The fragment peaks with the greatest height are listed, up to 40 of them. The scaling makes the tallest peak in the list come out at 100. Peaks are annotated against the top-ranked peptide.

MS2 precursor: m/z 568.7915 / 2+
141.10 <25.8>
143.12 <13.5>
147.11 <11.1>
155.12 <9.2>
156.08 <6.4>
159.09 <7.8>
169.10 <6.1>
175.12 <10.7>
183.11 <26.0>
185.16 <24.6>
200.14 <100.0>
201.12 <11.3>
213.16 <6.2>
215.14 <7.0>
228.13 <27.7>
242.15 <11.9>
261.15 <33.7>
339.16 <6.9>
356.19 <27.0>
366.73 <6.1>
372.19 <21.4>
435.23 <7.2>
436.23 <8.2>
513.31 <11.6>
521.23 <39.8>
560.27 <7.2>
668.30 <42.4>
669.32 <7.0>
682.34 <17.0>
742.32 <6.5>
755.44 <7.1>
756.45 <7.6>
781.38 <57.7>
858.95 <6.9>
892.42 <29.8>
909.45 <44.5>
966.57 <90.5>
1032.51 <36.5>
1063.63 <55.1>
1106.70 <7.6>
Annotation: y1 = 147.11; y2 = 261.15; y4 = 521.23; y5 = 668.30; y6 = 781.38; y7 = 909.45; b2 = 228.13; b3 = 356.19; y3-H2O = 372.19; y7-NH3 = 892.42; b3-NH3 = 339.16; a2 = 200.14; p-NH3^2+ = 560.27; internal LQ = 242.15
Leading candidate: NLQLFMENK
Confidence: secure, 99%
Competing matches: none in contention
PTMs: none | Chemical formula: C50H81N13O15S | Mass error: -1.0 ppm | Intensity explained: 52% | Backbone bonds with an ion: 6 of 8 | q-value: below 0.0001 | Measured neutral mass: 1135.568 Da

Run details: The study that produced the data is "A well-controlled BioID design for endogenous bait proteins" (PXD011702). The sample derives from Homo sapiens. The study develops a BioID proximity-labelling design for endogenous p53 in which a T2A-BirA* module is knocked into the TP53 locus and a base editor converts T2A cleavage into a p53-BirA* fusion, giving isogenic control and bait populations. Endogenous-design samples are compared with forced overexpression of p53-BirA* and parental controls by label-free quantification after doxorubicin treatment, in biological triplicate. HCT116 cells, doxorubicin 1 µM and biotin 50 µM for 24 h, RIPA lysis, streptavidin bead enrichment of biotinylated proteins, on-bead trypsin digestion, label-free LC-MS/MS on Q Exactive (HCD). Sample details: strain: HCT116; material: cells; treatment: doxorubicin and biotin; dose: doxorubicin 1 µM; biotin 50 µM; time: 24 h; medium: McCoy's 5A with dialyzed FBS; extract: streptavidin enrichment of biotinylated proteins. Peptides were generated by digestion with trypsin. Run on Q Exactive. Fragment peaks have been charge-reduced to 1+ wherever their charge could be determined.